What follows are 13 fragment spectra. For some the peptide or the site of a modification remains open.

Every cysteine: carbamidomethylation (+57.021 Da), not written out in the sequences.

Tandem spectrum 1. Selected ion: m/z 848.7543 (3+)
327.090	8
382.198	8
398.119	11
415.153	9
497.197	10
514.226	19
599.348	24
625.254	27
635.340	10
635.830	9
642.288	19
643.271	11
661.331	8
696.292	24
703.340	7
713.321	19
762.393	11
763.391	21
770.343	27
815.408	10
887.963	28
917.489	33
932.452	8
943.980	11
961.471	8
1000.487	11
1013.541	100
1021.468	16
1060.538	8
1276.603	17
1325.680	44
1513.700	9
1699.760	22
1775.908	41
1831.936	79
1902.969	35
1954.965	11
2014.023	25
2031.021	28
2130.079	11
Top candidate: GNDGAVGAAGPPGPTGPTGPP(ox)GFPGAVGAK, probability 0.35
Precursor neutral mass: 2543.241 Da
Peak assignments: 599.35 y7+; 1013.54 y11+; 1325.68 y15+; 762.39 y17++; 887.96 y20++; 1831.94 y21+; 1902.97 y22+; 2031.02 y24+; 2130.08 y25+; 415.15 b5+; 514.23 b6+; 642.29 b8+; 713.32 b9+; 770.34 b10+; 1021.47 b13+; 1276.60 b16+; 2014.02 y24-NH3+; 327.09 b4-NH3+; 497.20 b6-NH3+; 625.25 b8-NH3+; 696.29 b9-NH3+; 1513.70 b19-H2O+

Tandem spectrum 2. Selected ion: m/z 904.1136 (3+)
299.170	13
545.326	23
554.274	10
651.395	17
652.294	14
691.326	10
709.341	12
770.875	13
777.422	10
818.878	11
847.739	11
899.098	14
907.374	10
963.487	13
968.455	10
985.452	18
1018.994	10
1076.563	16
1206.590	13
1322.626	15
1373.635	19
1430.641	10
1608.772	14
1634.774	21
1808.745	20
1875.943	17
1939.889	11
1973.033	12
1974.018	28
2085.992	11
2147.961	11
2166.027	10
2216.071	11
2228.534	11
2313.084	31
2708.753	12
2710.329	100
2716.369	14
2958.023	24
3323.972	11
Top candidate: no reliable match
Precursor neutral mass: 2709.319 Da

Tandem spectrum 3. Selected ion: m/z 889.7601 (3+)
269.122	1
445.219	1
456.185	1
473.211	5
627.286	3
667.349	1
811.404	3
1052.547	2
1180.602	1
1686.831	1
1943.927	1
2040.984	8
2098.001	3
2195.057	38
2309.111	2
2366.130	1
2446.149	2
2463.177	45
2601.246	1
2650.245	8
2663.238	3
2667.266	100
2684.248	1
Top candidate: GFPGNPGPP(ox)GSP(ox)GAAGHQGAIGSP(ox)GPAGPR, probability 0.35
Precursor neutral mass: 2666.258 Da
Peak assignments: 667.35 y7+; 811.40 y9+; 1052.55 y12+; 1180.60 y13+; 1686.83 y19+; 1943.93 y22+; 2040.98 y23+; 2098.00 y24+; 2195.06 y25+; 2309.11 y26+; 2366.13 y27+; 2463.18 y28+; 473.21 b5+; 627.29 b7+; 2446.15 y28-NH3+; 456.19 b5-NH3+; 445.22 a5+; 2667.27 precursor+; 269.12 int. PGN

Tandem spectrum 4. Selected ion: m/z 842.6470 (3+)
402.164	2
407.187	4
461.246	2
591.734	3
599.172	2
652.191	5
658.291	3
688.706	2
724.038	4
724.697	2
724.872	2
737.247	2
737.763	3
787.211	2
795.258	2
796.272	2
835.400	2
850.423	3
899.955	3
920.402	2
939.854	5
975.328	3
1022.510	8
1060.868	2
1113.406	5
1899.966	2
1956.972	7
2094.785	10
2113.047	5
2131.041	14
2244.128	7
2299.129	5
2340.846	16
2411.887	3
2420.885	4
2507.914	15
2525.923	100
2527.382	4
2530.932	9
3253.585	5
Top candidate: NADMSEDMQQDAVDCATQAMEK, carrying a potassium ion in place of a proton (+37.956 Da) at an undetermined site, probability 0.40
Precursor neutral mass: 2524.919 Da
Peak assignments: 939.85 y16++; 2094.79 y18+; 1113.41 y19++; 2340.85 y20+; 2411.89 y21+; 920.40 y8-H2O+; 2525.92 precursor+

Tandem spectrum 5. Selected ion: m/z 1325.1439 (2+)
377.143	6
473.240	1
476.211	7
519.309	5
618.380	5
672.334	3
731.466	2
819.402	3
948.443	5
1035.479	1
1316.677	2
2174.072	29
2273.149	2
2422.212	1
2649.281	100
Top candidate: NDFVPVFESSSN(deam)SMTFQIVTGLTK, probability 0.65; else NDFVPVFESSSNSMTFQ(deam)IVTGLTK, probability 0.15
Precursor neutral mass: 2648.273 Da
Peak assignments (first sequence): 519.31 y5+; 618.38 y6+; 731.47 y7+; 2174.07 y20+; 2273.15 y21+; 377.14 b3+; 476.21 b4+; 672.33 b6+; 819.40 b7+; 948.44 b8+; 1035.48 b9+; 2649.28 precursor+; 473.24 int. PVFE

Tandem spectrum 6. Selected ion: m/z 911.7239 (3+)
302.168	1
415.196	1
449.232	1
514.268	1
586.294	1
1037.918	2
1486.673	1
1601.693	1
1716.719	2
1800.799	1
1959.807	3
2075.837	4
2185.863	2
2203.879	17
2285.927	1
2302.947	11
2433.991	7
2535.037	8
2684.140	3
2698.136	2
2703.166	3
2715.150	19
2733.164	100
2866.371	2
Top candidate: SLTM(ox)VE(-h2o)DNEDDDEDGEELLHHHR, probability 0.20; else SLT(-h2o)M(ox)VEDNEDDDEDGEELLHHHR, probability 0.10; else S(-h2o)LTM(ox)VEDNEDDDEDGEELLHHHR, probability 0.10
Precursor neutral mass: 2732.150 Da
Peak assignments (first sequence): 449.23 y3+; 586.29 y4+; 1486.67 y12+; 1601.69 y13+; 1716.72 y14+; 1959.81 y16+; 1037.92 y17++; 2185.86 y18+; 302.17 b3+

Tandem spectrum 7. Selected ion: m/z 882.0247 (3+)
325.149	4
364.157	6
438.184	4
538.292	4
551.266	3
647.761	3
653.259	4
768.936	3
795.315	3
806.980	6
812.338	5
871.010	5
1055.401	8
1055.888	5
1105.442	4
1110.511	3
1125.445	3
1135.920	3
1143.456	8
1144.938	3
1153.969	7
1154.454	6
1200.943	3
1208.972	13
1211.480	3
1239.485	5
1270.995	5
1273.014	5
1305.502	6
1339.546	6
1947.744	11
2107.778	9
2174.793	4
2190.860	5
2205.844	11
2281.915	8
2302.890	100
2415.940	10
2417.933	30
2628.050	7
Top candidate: NLNPVCGTDMNTYSNECTLCMK and a sodium ion in place of a proton (+21.982 Da), position not fixed by the fragments, probability 0.40
Precursor neutral mass: 2643.052 Da
Peak assignments: 438.18 y3+; 551.27 y4+; 812.34 y6+; 1305.50 y10+; 653.26 y10++; 2205.84 y18+; 2302.89 y19+; 1208.97 y20++; 538.29 b5+; 1339.55 b12+; 795.32 y6-NH3+; 1125.45 y9-NH3+; 1143.46 y19-NH3++; 325.15 b3-NH3+

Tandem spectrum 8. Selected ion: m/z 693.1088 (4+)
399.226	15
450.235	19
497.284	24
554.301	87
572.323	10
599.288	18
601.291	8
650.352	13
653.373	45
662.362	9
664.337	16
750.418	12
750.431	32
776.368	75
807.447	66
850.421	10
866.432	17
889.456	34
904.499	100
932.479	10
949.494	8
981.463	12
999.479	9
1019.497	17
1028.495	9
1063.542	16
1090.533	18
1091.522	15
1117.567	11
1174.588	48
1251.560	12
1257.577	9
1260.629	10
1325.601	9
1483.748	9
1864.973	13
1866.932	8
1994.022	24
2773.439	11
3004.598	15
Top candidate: none found
Precursor neutral mass: 2768.406 Da

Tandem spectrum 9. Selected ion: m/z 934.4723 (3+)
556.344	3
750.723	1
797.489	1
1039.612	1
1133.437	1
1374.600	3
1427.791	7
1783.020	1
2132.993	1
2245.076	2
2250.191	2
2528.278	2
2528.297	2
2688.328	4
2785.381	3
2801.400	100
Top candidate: LCYN(deam)SNHENLKPQYLEQLPAQLK, probability 0.55; else LCYNSN(deam)HENLKPQYLEQLPAQLK, probability 0.25; else LCYNSNHEN(deam)LKPQYLEQLPAQLK, probability 0.05
Protein match: Glutathione S-transferase Mu 5 (Gstm5, P48774) | Location: 117-139 | Precursor neutral mass: 2800.395 Da
Peak assignments (first sequence): 556.34 y5+; 797.49 y7+; 1039.61 y9+; 1427.79 y12+; 1783.02 y15+; 2250.19 y19+; 2528.28 y21+; 2688.33 y22+; 1133.44 b9+; 1374.60 b11+; 2132.99 b17+; 2801.40 precursor+

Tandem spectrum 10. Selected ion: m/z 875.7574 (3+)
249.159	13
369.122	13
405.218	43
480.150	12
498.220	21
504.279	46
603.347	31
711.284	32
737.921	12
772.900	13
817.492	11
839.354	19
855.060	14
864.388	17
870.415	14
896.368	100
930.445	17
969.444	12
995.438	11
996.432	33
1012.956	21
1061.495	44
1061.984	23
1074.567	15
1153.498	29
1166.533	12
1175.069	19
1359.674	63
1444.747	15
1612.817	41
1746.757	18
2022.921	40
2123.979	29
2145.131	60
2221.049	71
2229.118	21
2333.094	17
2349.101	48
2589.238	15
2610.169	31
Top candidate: YIQVVYLHNNN(deam)ISAVGQNDFCR, probability 0.45; else YIQVVYLHNN(deam)NISAVGQNDFCR, probability 0.30; else YIQVVYLHN(deam)NNISAVGQNDFCR, probability 0.25
Protein match: Decorin (Dcn, P28654) | Location: 288-309 | Precursor neutral mass: 2624.250 Da
Peak assignments (first sequence): 711.28 y5+; 839.35 y6+; 896.37 y7+; 995.44 y8+; 498.22 y8++; 1153.50 y10+; 1746.76 y15+; 930.45 y16++; 2022.92 y17+; 1061.50 y18++; 2221.05 y19+; 2349.10 y20+; 1175.07 y20++; 405.22 b3+; 504.28 b4+; 603.35 b5+; 1359.67 b11+; 1166.53 y20-NH3++; 1612.82 b14-H2O+; 249.16 a2+

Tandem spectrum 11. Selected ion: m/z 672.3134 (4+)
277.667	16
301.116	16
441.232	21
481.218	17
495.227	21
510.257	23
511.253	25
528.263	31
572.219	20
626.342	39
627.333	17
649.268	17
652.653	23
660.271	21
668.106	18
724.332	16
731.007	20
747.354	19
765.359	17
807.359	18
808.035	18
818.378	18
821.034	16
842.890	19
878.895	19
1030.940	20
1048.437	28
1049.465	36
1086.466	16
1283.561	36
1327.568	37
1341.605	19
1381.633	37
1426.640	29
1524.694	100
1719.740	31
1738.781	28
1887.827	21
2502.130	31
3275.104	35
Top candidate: unknown
Precursor neutral mass: 2685.224 Da

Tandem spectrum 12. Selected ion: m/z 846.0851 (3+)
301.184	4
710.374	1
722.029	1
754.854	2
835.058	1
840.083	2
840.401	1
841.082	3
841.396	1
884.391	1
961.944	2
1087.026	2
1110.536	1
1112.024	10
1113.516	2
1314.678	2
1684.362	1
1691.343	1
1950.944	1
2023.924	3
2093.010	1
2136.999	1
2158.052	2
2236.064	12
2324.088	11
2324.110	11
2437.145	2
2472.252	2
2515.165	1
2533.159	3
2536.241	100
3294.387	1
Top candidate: VLTPTQVM(ox)NRPSSISWDGLDPGK and a sodium ion in place of a proton (+21.982 Da), position not fixed by the fragments, probability 0.20; else VLTP(ox)TQVMNRPSSISWDGLDPGK + a sodium ion in place of a proton (+21.982 Da) (site open), probability 0.10; else VLTPTQVMNRP(ox)SSISWDGLDPGK with a sodium ion in place of a proton (+21.982 Da); the site is not settled, probability 0.05
Precursor neutral mass: 2535.233 Da
Peak assignments (first sequence): 301.18 y3+; 1112.02 y20++; 2324.09 y21+; 2437.15 y22+; 1950.94 b17+; 2236.06 b20+; 840.08 precursor-H2O+++; 840.40 precursor-NH3+++; 2536.24 precursor+

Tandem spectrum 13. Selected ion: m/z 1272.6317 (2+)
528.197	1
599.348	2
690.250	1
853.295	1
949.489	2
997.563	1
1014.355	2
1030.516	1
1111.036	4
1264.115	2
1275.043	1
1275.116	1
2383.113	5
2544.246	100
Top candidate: GNDGAVGAAGPP(ox)GPTGPTGPPGFPGAVGAK, probability 0.30
Precursor neutral mass: 2543.249 Da
Peak assignments: 599.35 y7+; 997.56 y11+; 1264.12 precursor-NH3++; 2544.25 precursor+

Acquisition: Taxonomy: Mus musculus. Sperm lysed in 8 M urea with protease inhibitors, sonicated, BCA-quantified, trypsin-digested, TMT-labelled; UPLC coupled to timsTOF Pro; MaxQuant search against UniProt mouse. enzyme=trypsin. For these measurements the instrument was timsTOF Pro. Processing: isotope clusters collapsed and converted to charge 1; other peaks left as measured.